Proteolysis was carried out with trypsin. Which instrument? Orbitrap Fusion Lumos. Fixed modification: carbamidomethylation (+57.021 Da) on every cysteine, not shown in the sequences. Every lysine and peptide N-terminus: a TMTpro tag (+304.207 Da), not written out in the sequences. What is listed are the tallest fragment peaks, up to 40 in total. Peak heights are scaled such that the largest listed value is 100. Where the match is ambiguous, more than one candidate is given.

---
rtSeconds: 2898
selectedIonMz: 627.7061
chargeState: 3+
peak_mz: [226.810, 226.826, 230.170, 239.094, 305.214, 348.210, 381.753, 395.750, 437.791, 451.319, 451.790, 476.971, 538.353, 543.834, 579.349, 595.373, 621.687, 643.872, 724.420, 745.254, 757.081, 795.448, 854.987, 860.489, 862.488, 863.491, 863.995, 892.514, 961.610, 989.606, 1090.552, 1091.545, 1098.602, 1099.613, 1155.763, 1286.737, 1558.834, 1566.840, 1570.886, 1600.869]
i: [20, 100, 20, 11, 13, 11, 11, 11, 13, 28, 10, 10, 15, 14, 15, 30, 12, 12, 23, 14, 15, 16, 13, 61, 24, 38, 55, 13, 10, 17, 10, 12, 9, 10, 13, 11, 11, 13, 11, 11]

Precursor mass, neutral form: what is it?
That works out to 1880.096 Da: (m/z − 1.00728) × 3.

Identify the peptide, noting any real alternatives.
RLNTLSPAEGSK [very high]

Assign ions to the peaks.
305.214 tag ion | 451.319 y1 | 451.790 b5²⁺ | 538.353 y2 | 543.834 b7²⁺ | 579.349 b8²⁺ | 595.373 y3 | 643.872 b9²⁺ | 724.420 y4 | 795.448 y5 | 892.514 y6 | 961.610 a6 | 989.606 b6 | 1286.737 b9

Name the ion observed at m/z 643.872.
m/z 643.872, ion b9²⁺, the first 9 residues (RLNTLSPAE), charge 2+.

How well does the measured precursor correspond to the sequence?
Error -0.6 ppm vs. calculated m/z 627.7065.

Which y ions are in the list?
y1, y2, y3, y4, y5 and y6.

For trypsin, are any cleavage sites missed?
1 missed, following R1.